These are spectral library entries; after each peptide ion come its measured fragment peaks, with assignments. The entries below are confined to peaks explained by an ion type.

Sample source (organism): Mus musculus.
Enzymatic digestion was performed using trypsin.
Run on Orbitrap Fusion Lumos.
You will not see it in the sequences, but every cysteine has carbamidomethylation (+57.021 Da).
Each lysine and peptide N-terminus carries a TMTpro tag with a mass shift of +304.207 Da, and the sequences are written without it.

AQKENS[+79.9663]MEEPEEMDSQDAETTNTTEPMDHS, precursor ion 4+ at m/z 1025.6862
-----
110.07=39% <imm. H>
175.11=4% <TT-CO internal>
185.09=21% <TT-H2O internal>
198.09=8% <SQ-H2O internal>
199.11=15% <EP-CO internal>
203.07=5% <DS internal>
203.10=6% <TT internal>
209.09=6% <EP-H2O internal>
213.09=10% <ET-H2O internal>
216.10=21% <SQ internal>
225.10=43% <y2-H2O>
226.08=7% <EN-H2O internal>
227.10=44% <EP internal>
231.10=5% <ET internal>
241.08=9% <EE-H2O internal>
243.11=35% <y2>
244.09=10% <EN internal>
247.07=7% <MD internal>
253.09=31% <DH internal>
259.09=10% <EE internal>
305.21=28% <whole tag>
316.11=7% <DAE internal>
331.12=9% <DSQ internal>
338.13=7% <EEP-H2O internal>
340.12=7% <y3-H2O>
344.13=19% <PMD internal>
348.26=7% <a1>
356.14=35% <EEP internal>
358.14=26% <y3>
376.25=20% <b1>
384.13=5% <MDH internal>
481.19=25% <PMDH internal>
489.18=8% <y4>
504.31=13% <b2>
568.22=20% <y5-H2O>
586.23=100% <y5>
602.21=17% <PEEMD internal>
697.26=7% <y6-H2O>
803.89=5% <b8 2+>
816.32=15% <y7>
867.95=6% <b10-H3PO4 2+>
868.42=5% <b9 2+>
932.48=6% <b11-H3PO4 2+>
936.61=14% <b3>
996.99=13% <b12-H3PO4 2+>
1065.65=14% <b4>
1179.70=26% <b5>
1248.72=43% <b6-H3PO4>
1508.80=40% <b8-H3PO4>
1637.84=57% <b9-H3PO4>
-----
Assignment confidence: firm, 99%